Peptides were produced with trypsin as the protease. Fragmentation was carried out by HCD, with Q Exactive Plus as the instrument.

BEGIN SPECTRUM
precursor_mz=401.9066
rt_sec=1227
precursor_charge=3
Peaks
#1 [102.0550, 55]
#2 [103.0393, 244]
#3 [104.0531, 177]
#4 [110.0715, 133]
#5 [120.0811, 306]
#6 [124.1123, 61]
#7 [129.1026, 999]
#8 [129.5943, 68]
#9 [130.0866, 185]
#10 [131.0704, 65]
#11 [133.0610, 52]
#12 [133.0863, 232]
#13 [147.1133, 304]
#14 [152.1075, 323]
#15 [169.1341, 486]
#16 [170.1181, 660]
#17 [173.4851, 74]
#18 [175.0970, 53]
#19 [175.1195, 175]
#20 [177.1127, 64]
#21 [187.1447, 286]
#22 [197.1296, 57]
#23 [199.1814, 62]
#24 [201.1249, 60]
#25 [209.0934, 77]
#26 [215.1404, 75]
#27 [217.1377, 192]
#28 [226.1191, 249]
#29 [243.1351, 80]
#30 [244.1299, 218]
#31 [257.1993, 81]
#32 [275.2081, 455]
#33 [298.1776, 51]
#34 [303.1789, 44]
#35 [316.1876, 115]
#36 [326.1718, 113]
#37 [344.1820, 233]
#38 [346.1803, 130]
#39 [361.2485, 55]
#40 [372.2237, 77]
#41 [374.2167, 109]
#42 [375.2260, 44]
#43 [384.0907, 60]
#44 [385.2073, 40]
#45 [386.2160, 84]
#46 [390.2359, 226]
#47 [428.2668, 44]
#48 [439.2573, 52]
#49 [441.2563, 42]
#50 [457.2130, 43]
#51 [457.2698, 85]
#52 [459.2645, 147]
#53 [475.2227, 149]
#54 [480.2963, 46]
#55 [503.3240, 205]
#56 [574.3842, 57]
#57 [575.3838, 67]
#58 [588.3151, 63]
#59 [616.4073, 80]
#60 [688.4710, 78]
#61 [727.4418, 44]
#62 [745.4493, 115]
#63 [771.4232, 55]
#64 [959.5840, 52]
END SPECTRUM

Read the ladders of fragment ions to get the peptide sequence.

Taking the precursor at m/z 401.9066 with its charge of 3+, we get a neutral mass of 1202.698 Da.

The y series goes from the C-terminus, and its starting value is water plus a proton (19.018):
y1 147.1133: +128.0955 = K
y2 275.2081: +128.0948 = K
y3 390.2359: +115.0278 = D
y4 503.3240: +113.0881 = L/I
y5 616.4073: +113.0833 = L/I
y6 745.4493: +129.0420 = E
y ion 959.5840: +214.1347 = maybe L/I + T; order not shown
Last y ion to whole peptide (MH+): 244.12 = maybe F + P, or L/I + M; order not shown

Here is the b series, read from the N-terminus and starting from a proton (1.007):
b ion 459.2645: +458.2572 = a gap (residues unknown)
b ion 588.3151: +129.0506 = E

Partial sequence: [244.12 Da][214.1347 Da]ELLDKK. L is written for L/I.

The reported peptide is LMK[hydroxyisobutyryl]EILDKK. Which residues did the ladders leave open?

244.12 Da is LM, whose residues add up to 244.125.
214.1347 Da is K[hydroxyisobutyryl], whose residues add up to 214.132.
Total: 1202.694 Da calculated, 1202.698 Da from the precursor.

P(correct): 90%
Fragment assignments: {"129.1026": "y(1)-H2O", "275.2081": "y(2)", "147.1133": "y(1)", "390.2359": "y(3)", "503.3240": "y(4)", "217.1377": "a(2)", "130.0866": "y(1)-NH3", "104.0531": "immonium M", "475.2227": "internal-MK[hydroxyisobutyryl]E", "459.2645": "b(3)", "745.4493": "y(6)", "457.2698": "internal-K[hydroxyisobutyryl]EI", "257.1993": "y(2)-H2O", "616.4073": "y(5)", "372.2237": "y(3)-H2O", "129.5943": "y(2)-NH3²⁺", "588.3151": "b(4)", "102.0550": "immonium E", "439.2573": "internal-K[hydroxyisobutyryl]EI-H2O", "959.5840": "y(7)", "480.2963": "y(7)²⁺", "727.4418": "y(6)-H2O", "457.2130": "internal-MK[hydroxyisobutyryl]E-H2O", "441.2563": "b(3)-H2O"}